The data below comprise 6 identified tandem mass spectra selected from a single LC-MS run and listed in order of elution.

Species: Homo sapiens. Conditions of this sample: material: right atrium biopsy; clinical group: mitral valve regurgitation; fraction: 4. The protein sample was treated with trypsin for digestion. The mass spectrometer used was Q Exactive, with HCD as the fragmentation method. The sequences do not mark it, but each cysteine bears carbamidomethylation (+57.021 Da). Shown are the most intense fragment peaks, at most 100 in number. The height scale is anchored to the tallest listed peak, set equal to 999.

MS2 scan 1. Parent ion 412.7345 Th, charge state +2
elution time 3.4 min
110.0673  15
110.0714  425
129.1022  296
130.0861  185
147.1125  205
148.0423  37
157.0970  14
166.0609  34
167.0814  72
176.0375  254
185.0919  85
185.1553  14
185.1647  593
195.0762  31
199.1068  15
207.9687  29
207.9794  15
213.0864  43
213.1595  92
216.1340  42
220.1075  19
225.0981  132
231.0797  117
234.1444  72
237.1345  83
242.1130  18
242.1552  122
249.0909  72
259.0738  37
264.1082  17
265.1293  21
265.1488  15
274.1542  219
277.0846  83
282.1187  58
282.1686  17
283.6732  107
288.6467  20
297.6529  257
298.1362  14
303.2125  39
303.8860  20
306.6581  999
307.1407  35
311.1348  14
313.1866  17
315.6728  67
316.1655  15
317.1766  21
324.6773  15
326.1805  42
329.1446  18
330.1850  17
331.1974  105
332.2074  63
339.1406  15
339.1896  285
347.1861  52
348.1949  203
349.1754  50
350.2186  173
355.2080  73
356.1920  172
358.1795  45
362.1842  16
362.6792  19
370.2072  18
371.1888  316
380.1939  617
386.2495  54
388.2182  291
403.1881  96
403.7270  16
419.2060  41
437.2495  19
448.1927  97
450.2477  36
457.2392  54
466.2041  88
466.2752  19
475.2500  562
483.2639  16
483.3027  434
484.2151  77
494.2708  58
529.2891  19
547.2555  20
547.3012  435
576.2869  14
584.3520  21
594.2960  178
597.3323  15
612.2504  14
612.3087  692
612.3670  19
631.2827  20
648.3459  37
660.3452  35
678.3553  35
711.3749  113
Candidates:
  LVHSGPSK (0.99)
Explained peaks: [(306.6581, "y6++"), (612.3087, "y6"), (185.1647, "a2"), (475.2500, "y5"), (110.0714, "immonium H"), (371.1888, "y4-NH3"), (129.1022, "y1-H2O"), (388.2182, "y4"), (297.6529, "y6-H2O++"), (147.1125, "y1"), (130.0861, "y1-NH3"), (594.2960, "y6-H2O"), (350.2186, "b3"), (356.1920, "y7++"), (225.0981, "internal HS"), (711.3749, "y7"), (331.1974, "y3"), (213.1595, "b2"), (185.0919, "internal PS"), (237.1345, "internal VH"), (234.1444, "y2"), (167.0814, "internal PS-H2O"), (332.2074, "b3-H2O"), (494.2708, "b5"), (282.1187, "internal HSG"), (457.2392, "y5-H2O"), (347.1861, "y7-H2O++"), (216.1340, "y2-H2O"), (678.3553, "b7"), (660.3452, "b7-H2O"), (466.2752, "a5"), (437.2495, "b4"), (242.1130, "internal SGP"), (370.2072, "y4-H2O"), (329.1446, "internal SGPS"), (264.1082, "internal HSG-H2O"), (313.1866, "y3-H2O"), (403.7270, "precursor-H2O++"), (157.0970, "internal PS-CO")]

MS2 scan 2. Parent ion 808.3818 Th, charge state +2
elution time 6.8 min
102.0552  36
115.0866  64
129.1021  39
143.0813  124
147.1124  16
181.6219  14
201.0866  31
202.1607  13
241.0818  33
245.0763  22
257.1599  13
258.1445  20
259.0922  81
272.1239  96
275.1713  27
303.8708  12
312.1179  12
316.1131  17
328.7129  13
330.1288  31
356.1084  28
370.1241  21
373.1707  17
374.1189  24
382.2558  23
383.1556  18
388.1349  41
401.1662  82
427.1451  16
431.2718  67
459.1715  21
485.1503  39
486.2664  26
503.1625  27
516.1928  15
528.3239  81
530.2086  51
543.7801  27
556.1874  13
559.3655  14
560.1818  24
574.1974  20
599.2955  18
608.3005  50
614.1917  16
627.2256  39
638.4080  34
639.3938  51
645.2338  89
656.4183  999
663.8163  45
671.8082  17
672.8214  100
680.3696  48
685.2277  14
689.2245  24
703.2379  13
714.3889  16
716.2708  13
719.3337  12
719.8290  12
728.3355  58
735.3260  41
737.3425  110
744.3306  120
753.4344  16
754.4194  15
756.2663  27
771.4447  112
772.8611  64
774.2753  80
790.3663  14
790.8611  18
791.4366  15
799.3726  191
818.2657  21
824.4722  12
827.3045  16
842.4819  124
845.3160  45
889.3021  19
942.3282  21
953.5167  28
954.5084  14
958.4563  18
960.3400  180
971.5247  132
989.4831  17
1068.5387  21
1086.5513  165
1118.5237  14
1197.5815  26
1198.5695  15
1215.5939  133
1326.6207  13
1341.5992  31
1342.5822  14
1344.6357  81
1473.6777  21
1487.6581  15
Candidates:
  AAEEEDEADPKRQK (0.99)
Explained peaks: [(656.4183, "y5"), (799.3726, "precursor-H2O++"), (960.3400, "b9"), (1086.5513, "y9"), (1215.5939, "y10"), (971.5247, "y8"), (143.0813, "b2"), (842.4819, "y7"), (771.4447, "y6"), (737.3425, "y12++"), (672.8214, "y11++"), (272.1239, "b3"), (645.2338, "b6"), (401.1662, "b4"), (259.0922, "internal EE"), (1344.6357, "y11"), (774.2753, "b7"), (431.2718, "y3"), (772.8611, "y13++"), (115.0866, "a2"), (728.3355, "y12-H2O++"), (530.2086, "b5"), (639.3938, "y5-NH3"), (608.3005, "y10++"), (845.3160, "b8"), (663.8163, "y11-H2O++"), (735.3260, "b13++"), (388.1349, "internal EEE"), (627.2256, "b6-H2O"), (129.1021, "y1-H2O"), (102.0552, "immonium E"), (241.0818, "internal EE-H2O"), (201.0866, "internal AE"), (1341.5992, "b12"), (330.1288, "internal AEE"), (356.1084, "internal EED-H2O"), (953.5167, "y8-H2O"), (756.2663, "b7-H2O"), (503.1625, "internal EEED"), (543.7801, "y9++"), (275.1713, "y2"), (1197.5815, "y10-H2O"), (486.2664, "y8++"), (374.1189, "internal EED"), (382.2558, "internal PKR"), (245.0763, "internal ED"), (459.1715, "internal AEEE"), (1068.5387, "y9-H2O"), (942.3282, "b9-H2O"), (1473.6777, "y12"), (370.1241, "internal EEE-H2O"), (258.1445, "y2-NH3"), (383.1556, "b4-H2O"), (599.2955, "y10-H2O++"), (373.1707, "a4"), (316.1131, "internal DEA"), (753.4344, "y6-H2O"), (147.1124, "y1"), (827.3045, "b8-H2O"), (1198.5695, "y10-NH3"), (754.4194, "y6-NH3"), (559.3655, "y4"), (257.1599, "y2-H2O"), (1326.6207, "y11-H2O"), (824.4722, "y7-H2O"), (312.1179, "internal AEE-H2O")]

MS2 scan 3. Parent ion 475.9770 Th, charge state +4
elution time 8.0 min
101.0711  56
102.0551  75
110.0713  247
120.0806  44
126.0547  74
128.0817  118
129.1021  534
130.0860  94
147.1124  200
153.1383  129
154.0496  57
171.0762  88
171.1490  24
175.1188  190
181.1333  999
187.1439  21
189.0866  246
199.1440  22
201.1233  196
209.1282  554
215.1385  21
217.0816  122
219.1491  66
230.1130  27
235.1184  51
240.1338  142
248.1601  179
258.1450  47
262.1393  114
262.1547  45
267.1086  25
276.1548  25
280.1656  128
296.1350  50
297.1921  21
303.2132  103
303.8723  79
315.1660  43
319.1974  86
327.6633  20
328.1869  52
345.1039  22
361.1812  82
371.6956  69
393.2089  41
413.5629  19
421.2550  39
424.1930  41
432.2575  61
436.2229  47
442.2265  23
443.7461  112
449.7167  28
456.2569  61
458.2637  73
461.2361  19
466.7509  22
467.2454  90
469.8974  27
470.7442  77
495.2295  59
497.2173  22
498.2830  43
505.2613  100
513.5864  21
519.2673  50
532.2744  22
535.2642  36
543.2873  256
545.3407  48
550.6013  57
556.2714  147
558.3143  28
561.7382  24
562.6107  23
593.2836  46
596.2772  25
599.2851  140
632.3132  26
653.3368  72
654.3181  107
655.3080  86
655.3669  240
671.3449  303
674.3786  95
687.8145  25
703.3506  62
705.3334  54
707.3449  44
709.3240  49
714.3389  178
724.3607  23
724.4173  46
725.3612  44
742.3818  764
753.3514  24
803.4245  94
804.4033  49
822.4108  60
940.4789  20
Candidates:
  SEEKTQEEHEEIEKR (0.99)
Explained peaks: [(110.0713, "immonium H"), (189.0866, "a2"), (175.1188, "y1"), (714.3389, "y11++"), (217.0816, "b2"), (303.2132, "y2"), (674.3786, "y5"), (803.4245, "y6"), (655.3080, "y10-NH3++"), (470.7442, "y7++"), (102.0551, "immonium E"), (432.2575, "y3"), (101.0711, "immonium Q"), (705.3334, "y11-H2O++"), (519.2673, "y12+++"), (545.3407, "y4"), (393.2089, "y6-H2O++"), (535.2642, "y8++"), (940.4789, "y7")]

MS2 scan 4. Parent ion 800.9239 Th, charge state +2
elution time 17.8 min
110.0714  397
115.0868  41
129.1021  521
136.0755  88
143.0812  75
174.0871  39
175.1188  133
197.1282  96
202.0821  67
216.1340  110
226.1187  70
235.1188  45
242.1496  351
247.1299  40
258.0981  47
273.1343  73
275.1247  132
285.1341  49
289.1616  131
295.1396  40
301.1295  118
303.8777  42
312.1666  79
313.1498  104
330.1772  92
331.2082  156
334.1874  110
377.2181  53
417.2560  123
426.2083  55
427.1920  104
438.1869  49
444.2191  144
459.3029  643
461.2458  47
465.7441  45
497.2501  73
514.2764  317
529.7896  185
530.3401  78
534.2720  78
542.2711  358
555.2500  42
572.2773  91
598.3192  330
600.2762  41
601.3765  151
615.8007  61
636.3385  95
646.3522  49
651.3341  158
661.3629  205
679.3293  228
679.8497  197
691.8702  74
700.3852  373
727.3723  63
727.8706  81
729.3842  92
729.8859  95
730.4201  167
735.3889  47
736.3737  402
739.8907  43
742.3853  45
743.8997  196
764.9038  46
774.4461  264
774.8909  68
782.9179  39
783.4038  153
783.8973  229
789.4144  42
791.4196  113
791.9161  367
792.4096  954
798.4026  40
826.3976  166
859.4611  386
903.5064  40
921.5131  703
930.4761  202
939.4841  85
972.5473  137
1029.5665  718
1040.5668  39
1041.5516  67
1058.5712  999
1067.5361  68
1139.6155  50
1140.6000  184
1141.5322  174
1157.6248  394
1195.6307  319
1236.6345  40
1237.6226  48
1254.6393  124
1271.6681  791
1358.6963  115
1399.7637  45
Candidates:
  NSKNQGIEEALKNR (0.99)
Explained peaks: [(792.4096, "precursor-NH3++"), (1271.6681, "y11"), (1029.5665, "y9"), (1157.6248, "y10"), (859.4611, "y7"), (700.3852, "y12++"), (791.9161, "precursor-H2O++"), (743.8997, "y13++"), (1140.6000, "y10-NH3"), (730.4201, "y6"), (601.3765, "y5"), (444.2191, "b4"), (972.5473, "y8"), (175.1188, "y1"), (289.1616, "y2"), (1254.6393, "y11-NH3"), (417.2560, "y3"), (427.1920, "b4-NH3"), (313.1498, "b3-NH3"), (636.3385, "y11++"), (330.1772, "b3"), (572.2773, "b5"), (312.1666, "b3-H2O"), (530.3401, "y4"), (691.8702, "y12-NH3++"), (202.0821, "b2"), (426.2083, "b4-H2O"), (1139.6155, "y10-H2O"), (735.3889, "y13-NH3++"), (742.3853, "b7"), (1399.7637, "y12"), (555.2500, "b5-NH3"), (174.0871, "a2")]

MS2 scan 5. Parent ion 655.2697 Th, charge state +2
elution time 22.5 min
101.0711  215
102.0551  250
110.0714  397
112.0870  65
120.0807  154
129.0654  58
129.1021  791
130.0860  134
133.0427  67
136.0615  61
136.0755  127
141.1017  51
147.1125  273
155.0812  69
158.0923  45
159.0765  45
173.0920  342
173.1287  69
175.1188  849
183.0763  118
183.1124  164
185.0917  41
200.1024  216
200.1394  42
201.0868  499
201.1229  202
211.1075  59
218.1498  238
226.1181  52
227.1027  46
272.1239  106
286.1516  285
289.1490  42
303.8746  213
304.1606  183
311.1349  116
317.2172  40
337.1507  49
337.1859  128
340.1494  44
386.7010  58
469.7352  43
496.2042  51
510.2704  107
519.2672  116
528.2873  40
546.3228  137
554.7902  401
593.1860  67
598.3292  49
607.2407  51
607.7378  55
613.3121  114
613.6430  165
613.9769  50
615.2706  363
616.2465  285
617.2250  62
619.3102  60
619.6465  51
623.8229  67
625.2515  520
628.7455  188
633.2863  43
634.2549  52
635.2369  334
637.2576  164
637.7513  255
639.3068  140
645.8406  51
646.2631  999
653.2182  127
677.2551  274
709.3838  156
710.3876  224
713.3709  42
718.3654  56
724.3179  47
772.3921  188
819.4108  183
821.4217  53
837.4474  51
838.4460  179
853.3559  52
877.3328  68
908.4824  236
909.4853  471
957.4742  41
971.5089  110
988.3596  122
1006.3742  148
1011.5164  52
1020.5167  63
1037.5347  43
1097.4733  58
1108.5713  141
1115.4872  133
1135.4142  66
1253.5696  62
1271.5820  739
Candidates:
  DREM[Oxidation]EEAEER (0.90)
Explained peaks: [(646.2631, "precursor-H2O++"), (175.1188, "y1"), (615.2706, "y5-H2O"), (286.1516, "y2-H2O"), (616.2465, "y5-NH3"), (677.2551, "b5"), (102.0551, "immonium E"), (304.1606, "y2"), (1006.3742, "b8"), (988.3596, "b8-H2O"), (877.3328, "b7"), (1135.4142, "b9"), (112.0870, "immonium R-NH3"), (158.0923, "y1-NH3"), (633.2863, "y5")]

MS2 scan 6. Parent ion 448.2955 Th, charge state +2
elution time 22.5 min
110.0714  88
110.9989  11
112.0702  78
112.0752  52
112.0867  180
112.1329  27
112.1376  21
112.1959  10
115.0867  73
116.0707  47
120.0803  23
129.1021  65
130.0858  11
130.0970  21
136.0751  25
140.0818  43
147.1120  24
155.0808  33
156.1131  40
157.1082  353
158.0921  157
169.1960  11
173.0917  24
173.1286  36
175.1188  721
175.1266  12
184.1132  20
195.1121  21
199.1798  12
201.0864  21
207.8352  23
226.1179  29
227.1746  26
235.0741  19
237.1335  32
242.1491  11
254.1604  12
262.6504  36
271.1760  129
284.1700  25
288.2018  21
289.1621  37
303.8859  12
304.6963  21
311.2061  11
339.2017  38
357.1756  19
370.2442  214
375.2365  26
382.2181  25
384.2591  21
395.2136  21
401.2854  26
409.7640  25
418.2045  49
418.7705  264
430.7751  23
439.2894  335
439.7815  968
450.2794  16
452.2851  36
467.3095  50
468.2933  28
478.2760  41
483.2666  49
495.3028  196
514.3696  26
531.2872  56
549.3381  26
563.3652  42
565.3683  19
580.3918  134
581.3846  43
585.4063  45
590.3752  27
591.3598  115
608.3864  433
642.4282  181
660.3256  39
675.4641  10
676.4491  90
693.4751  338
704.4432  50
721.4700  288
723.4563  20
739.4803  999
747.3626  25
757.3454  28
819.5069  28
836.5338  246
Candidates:
  RPGALLLR (0.99)
Explained peaks: [(739.4803, "y7"), (439.7815, "precursor-NH3++"), (175.1188, "y1"), (608.3864, "b6"), (157.1082, "y1-H2O"), (693.4751, "a7"), (439.2894, "precursor-H2O++"), (721.4700, "b7"), (370.2442, "y7++"), (495.3028, "b5"), (642.4282, "y6"), (112.0867, "immonium R-NH3"), (158.0921, "y1-NH3"), (580.3918, "a6"), (271.1760, "y2-NH3"), (591.3598, "b6-NH3"), (704.4432, "b7-NH3"), (467.3095, "a5"), (585.4063, "y5"), (478.2760, "b5-NH3"), (339.2017, "internal PGAL"), (452.2851, "internal PGALL"), (155.0808, "internal PG"), (237.1335, "b2-NH3"), (226.1179, "internal PGA"), (590.3752, "b6-H2O"), (514.3696, "y4"), (227.1746, "internal LL"), (401.2854, "y3"), (382.2181, "b4"), (288.2018, "y2"), (384.2591, "y3-NH3"), (304.6963, "b6++"), (565.3683, "internal PGALLL"), (254.1604, "b2"), (199.1798, "internal LL-CO"), (242.1491, "internal GAL")]